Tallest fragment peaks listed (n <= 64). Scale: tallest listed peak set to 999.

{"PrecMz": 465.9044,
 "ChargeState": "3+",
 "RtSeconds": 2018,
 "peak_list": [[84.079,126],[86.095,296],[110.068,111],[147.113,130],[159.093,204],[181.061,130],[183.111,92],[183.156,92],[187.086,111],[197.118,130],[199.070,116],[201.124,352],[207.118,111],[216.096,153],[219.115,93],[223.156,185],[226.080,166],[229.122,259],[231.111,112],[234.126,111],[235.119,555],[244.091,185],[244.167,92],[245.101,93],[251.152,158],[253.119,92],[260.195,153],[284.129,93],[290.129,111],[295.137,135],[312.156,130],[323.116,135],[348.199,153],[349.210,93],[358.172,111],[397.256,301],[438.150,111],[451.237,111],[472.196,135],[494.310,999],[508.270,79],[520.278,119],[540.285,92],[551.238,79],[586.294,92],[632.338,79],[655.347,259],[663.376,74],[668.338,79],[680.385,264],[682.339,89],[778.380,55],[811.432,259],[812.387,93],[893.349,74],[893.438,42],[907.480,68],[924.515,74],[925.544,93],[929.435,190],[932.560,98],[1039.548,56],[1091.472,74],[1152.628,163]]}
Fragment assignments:
* 147.113 = y1
* 260.195 = y2
* 397.256 = y3
* 494.310 = y4
* 680.385 = y5
* 811.432 = y6
* 924.515 = y7
* 1039.548 = y8
* 520.278 = y8++
* 1152.628 = y9
* 244.091 = b2
* 472.196 = b4
* 907.480 = y7-NH3
* 632.338 = y10-H2O++
* 226.080 = b2-H2O
* 216.096 = a2
* 86.095 = immonium L/I
* 159.093 = immonium W
Candidate sequences:
  NELDLMWPHLK: probable
Modifications: none; Calculated monoisotopic mass: 1394.7017 Da; Error: -7.4 ppm; Backbone bonds with an ion: 9 of 10; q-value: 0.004; Measured neutral mass: 1394.691 Da; Residues the ladder does not order: N1-E2

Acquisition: Sample organism: Schistosoma haematobium. Sample conditions: run type: fraction series; strain: Egyptian strain; extract: OFFGEL fraction, trypsin digest; fraction: 16. The digest was prepared with trypsin. Recorded on TripleTOF 5600.